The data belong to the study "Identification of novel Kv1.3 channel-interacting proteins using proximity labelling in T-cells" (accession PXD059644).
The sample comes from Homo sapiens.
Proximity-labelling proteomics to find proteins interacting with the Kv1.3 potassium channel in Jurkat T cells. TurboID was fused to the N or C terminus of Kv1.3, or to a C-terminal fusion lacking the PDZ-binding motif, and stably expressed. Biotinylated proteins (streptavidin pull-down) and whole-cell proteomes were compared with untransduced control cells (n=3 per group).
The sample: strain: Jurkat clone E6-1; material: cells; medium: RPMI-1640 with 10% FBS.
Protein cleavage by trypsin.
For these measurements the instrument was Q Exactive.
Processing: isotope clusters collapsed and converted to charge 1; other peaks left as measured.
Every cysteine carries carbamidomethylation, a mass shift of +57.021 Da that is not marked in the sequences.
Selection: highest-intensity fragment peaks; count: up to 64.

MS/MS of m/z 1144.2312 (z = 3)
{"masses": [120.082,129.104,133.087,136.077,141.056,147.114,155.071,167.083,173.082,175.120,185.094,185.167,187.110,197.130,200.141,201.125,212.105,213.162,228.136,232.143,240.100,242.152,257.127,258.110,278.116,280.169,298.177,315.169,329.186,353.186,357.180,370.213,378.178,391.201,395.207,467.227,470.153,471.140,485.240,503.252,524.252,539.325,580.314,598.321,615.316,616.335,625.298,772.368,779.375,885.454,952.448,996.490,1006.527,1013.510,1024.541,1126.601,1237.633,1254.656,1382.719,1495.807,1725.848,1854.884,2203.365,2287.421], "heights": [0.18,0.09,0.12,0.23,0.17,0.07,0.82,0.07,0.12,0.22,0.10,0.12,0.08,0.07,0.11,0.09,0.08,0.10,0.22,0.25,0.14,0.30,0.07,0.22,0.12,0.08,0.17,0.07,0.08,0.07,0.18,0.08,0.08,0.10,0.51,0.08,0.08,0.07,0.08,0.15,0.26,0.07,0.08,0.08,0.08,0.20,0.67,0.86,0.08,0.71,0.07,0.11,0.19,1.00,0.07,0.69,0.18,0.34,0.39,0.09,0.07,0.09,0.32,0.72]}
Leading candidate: TSSVQIYNLSQNIQEDDLQQLQLFTEYGR [0.99]
Elemental formula: C149H232N40O53
Calculated monoisotopic mass: 3429.6688 Da
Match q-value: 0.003
Protein: Atlastin-3 (ATL3, Q6DD88)
Organism: Homo sapiens
Peak assignments:
175.120,y1+
232.143,y2+
395.207,y3+
524.252,y4+
625.298,y5+
772.368,y6+
885.454,y7+
1013.510,y8+
1126.601,y9+
1254.656,y10+
1382.719,y11+
1495.807,y12+
1725.848,y14+
1854.884,y15+
503.252,b5+
616.335,b6+
1006.527,b9+
378.178,y3-NH3+
996.490,y8-NH3+
1237.633,y10-NH3+
258.110,b3-H2O+
357.180,b4-H2O+
485.240,b5-H2O+
598.321,b6-H2O+
187.110,SV internal
200.141,VQ-CO internal
201.125,LS internal
228.136,VQ internal
242.152,QI internal
257.127,QQ internal
278.116,YN internal
315.169,SVQ internal
329.186,LSQ internal
370.213,LQQ internal
391.201,IYN internal
120.082,imm F
136.077,imm Y